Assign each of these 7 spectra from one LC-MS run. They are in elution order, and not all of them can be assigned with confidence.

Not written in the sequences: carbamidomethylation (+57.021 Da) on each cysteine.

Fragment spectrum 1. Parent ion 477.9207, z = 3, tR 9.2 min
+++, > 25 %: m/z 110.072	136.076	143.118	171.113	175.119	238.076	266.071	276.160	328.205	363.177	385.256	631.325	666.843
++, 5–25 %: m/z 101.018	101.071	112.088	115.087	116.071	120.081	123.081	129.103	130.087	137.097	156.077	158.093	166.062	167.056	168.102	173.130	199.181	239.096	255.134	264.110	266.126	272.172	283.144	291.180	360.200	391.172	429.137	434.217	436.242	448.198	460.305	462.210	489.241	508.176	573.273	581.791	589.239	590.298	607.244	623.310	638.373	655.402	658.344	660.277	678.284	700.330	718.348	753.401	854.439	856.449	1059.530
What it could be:
1) VAVD(-h2o)GHTDNRPIR - 85%
2) anything else - 15%
Peaks accounted for: 175.12 y(1) +R, 385.26 y(3) +PI, 655.40 y(5) +NR, 328.21 y(5)(2+), 436.24 y(7)(2+) +TD, 581.79 y(10)(2+) +D(-h2o)GH, 631.33 y(11)(2+) +V, 666.84 y(12)(2+) +A, 171.11 b(2) +VA, 158.09 y(1)-NH3, 638.37 y(5)-NH3, 753.40 y(6)-NH3, 573.27 y(10)-NH3(2+), 143.12 a(2), 391.17 int. VD(-h2o)GH, 110.07 Imm-H, 112.09 Imm-R-NH3

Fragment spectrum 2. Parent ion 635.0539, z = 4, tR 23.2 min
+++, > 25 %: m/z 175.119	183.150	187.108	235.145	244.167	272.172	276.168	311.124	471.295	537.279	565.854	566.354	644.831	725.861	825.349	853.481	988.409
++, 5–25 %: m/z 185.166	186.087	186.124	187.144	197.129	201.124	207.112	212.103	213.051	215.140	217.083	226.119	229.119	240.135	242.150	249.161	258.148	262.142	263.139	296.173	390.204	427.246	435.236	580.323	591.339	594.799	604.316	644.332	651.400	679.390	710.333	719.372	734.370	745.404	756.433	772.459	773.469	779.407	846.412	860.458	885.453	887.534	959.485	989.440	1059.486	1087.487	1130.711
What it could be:
1) D(-h2o)RGINDGDYVYVDGNPVDRPYR - 15%
2) DRGIND(-h2o)GDYVYVDGNPVDRPYR - 15%
3) DRGINDGD(-h2o)YVYVDGNPVDRPYR - 5%
4) anything else - 65%
Peaks accounted for (top candidate): 175.12 y(1) +R, 435.24 y(3) +PY, 591.34 y(4) +R, 296.17 y(4)(2+), 537.28 y(9)(2+), 594.80 y(10)(2+) +D, 644.33 y(11)(2+) +V, 725.86 y(12)(2+) +Y, 710.33 b(7), 825.35 b(8) +D, 988.41 b(9) +Y, 1087.49 b(10) +V, 885.45 y(7)-NH3, 1059.49 a(10), 644.83 y(11)(2+)+i

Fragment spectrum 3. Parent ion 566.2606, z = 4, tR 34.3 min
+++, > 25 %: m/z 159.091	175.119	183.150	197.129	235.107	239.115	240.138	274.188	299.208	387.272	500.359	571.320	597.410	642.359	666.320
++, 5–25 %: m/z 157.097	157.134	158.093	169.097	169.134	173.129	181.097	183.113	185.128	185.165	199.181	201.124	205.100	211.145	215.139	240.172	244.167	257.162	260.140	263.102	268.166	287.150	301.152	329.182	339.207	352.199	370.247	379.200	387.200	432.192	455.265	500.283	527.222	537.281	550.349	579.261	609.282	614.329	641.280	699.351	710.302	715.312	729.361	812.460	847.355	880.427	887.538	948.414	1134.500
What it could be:
1) THIGQEVDFTWTHMFMD(-h2o)GK - 85%
2) anything else - 15%
Peaks accounted for: 301.15 y(3) +D(-h2o)GK, 432.19 y(4) +M, 579.26 y(5) +F, 710.30 y(6) +M, 847.36 y(7) +H, 948.41 y(8) +T, 1134.50 y(9) +W, 239.12 b(2) +TH, 352.20 b(3) +I, 537.28 b(5) +GQ, 666.32 b(6) +E, 880.43 b(8) +VD, 260.14 b(5)-H2O(2+), 159.09 Imm-W

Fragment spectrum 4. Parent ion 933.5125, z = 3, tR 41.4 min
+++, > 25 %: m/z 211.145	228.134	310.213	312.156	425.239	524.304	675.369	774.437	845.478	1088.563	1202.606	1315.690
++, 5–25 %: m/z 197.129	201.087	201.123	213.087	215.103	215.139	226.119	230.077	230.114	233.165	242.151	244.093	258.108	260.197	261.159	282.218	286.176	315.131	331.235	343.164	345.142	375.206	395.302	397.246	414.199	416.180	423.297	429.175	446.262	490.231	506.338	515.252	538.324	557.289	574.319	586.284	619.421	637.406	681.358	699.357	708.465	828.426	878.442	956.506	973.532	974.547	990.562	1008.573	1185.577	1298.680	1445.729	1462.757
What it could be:
1) DVPLVITLAADGGLFLNDQAVTQDALK with an M+1 precursor - 99%
Peaks accounted for: 260.20 y(2) +LK, 331.24 y(3) +A, 446.26 y(4) +D, 574.32 y(5) +Q, 675.37 y(6) +T, 774.44 y(7) +V, 845.48 y(8) +A, 973.53 y(9) +Q, 1088.56 y(10) +D, 1202.61 y(11) +N, 1315.69 y(12) +L, 1462.76 y(13) +F, 215.10 b(2) +DV, 312.16 b(3) +P, 425.24 b(4) +L, 524.30 b(5) +V, 557.29 y(5)-NH3, 956.51 y(9)-NH3, 1185.58 y(11)-NH3, 1445.73 y(13)-NH3, 397.25 a(4), 197.13 int. VP, 201.12 int. VT, 211.15 int. PL, 215.14 int. IT, 228.13 int. LN, 230.08 int. ND, 230.11 int. TQ, 233.17 int. LF-CO, 244.09 int. DQ, 258.11 int. AAD, 261.16 int. LF, 286.18 int. TLA, 310.21 int. VPL, 315.13 int. DQA, 343.16 int. LND, 345.14 int. TQD, 375.21 int. FLN, 414.20 int. DQAV, 416.18 int. TQDA, 423.30 int. PLVI, 429.18 int. NDQA, 490.23 int. FLND

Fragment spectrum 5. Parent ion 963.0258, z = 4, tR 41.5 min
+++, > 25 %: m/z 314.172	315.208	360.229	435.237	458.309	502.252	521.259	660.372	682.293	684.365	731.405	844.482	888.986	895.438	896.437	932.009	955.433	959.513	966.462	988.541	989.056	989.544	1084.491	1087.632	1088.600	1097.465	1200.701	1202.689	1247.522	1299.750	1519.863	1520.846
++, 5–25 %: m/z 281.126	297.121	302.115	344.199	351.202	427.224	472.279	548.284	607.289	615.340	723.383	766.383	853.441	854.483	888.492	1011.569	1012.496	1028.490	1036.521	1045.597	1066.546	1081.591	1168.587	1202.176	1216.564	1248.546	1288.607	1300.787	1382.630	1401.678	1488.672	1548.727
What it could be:
1) VLFLTSFADDHTVLEAILSGAQGYVLKDIASDALVR with an M+1 precursor - 90%
Peaks accounted for: 458.31 y(4), 660.37 y(6) +SD, 731.41 y(7) +A, 844.48 y(8) +I, 959.51 y(9) +D, 1087.63 y(10) +K, 1200.70 y(11) +L, 1299.75 y(12) +V, 1519.86 y(14) +GY, 888.49 y(17)(2+) +GAQ, 932.01 y(18)(2+) +S, 988.54 y(19)(2+) +L, 360.23 b(3) +VLF, 314.17 int. LEA, 888.99 y(17)(2+)+i

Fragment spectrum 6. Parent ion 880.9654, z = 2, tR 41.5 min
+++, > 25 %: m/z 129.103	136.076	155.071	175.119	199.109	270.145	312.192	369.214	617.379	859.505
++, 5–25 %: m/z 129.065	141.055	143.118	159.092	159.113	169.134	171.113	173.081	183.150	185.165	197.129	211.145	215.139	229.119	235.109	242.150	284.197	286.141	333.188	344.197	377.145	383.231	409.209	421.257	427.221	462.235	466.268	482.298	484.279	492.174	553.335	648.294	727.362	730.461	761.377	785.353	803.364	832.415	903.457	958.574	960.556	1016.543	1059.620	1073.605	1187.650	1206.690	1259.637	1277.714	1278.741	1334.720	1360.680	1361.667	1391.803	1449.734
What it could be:
1) (fo)-IGLDFNDVEIPVFVR - 85%
2) anything else - 15%
Peaks accounted for: 175.12 y(1) +R, 421.26 y(3) +FV, 617.38 y(5) +PV, 730.46 y(6) +I, 859.51 y(7) +E, 958.57 y(8) +V, 1073.61 y(9) +D, 1187.65 y(10) +N, 1334.72 y(11) +F, 1449.73 y(12) +D, 199.11 b(2) +(fo)-IG, 312.19 b(3) +L, 427.22 b(4) +D, 803.36 b(7) +FND, 409.21 b(4)-H2O, 785.35 b(7)-H2O, 171.11 a(2), 284.20 a(3), 286.14 int. GLD, 344.20 int. PVF, 377.15 int. DFN, 492.17 int. DFND

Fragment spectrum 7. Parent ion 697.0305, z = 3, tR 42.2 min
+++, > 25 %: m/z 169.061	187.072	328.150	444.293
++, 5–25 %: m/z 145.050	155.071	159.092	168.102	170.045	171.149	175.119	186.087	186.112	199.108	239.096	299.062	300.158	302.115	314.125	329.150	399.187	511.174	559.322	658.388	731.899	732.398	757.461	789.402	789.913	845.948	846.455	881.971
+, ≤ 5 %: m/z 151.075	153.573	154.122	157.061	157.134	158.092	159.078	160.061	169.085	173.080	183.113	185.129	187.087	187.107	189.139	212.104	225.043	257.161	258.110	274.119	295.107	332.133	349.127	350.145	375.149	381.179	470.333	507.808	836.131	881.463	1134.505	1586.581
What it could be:
1) (fo)-LGEALDWFDRTVVDGIVR - 85%
2) anything else - 15%
Peaks accounted for: 175.12 y(1) +R, 444.29 y(4) +GIV, 559.32 y(5) +D, 658.39 y(6) +V, 757.46 y(7) +V, 507.81 y(9)(2+) +RT, 731.90 y(12)(2+) +WFD, 789.40 y(13)(2+) +D, 845.95 y(14)(2+) +L, 881.46 y(15)(2+) +A, 199.11 b(2) +(fo)-LG, 328.15 b(3) +E, 399.19 b(4) +A, 158.09 y(1)-NH3, 257.16 y(2)-NH3, 381.18 b(4)-H2O, 300.16 a(3), 258.11 int. GEA, 159.09 Imm-W, 732.40 y(12)(2+)+i, 846.46 y(14)(2+)+i, 881.97 y(15)(2+)+i

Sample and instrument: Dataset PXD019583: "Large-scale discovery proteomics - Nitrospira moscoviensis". The biological material was derived from Nitrospira moscoviensis. Conditions of this sample: strain: M-1; genome: NZ_CP011801.1; material: cells; medium: NOB mineral salts medium with nitrite; setting: membrane bioreactor, steady state; extract: membrane protein fraction (DDM solubilised). Protease: trypsin. Analysis was carried out on Q Exactive.